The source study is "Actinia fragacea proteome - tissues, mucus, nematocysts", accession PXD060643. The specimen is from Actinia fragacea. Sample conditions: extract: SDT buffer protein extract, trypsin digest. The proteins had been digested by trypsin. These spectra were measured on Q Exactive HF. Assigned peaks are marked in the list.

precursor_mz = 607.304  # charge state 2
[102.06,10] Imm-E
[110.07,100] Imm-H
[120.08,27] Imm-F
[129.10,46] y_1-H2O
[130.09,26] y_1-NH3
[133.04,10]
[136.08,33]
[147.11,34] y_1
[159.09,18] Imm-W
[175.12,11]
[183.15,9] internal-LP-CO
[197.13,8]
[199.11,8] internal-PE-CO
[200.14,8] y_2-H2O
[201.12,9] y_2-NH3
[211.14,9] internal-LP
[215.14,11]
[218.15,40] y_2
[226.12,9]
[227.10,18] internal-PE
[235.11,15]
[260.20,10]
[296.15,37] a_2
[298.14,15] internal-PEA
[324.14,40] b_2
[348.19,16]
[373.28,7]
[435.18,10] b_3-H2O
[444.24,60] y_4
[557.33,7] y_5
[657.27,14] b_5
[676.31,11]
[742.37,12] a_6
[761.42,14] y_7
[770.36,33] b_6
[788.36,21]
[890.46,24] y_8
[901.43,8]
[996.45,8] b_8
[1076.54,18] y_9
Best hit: HWEGFLPEAK
Est. probability: 99%
Also possible: -
Mods: none | Elemental formula: C58H80N14O15 | Explained intensity: 79% | Bond coverage: 7 of 9 | Stretches of unproven order: G4-F5, P7-E8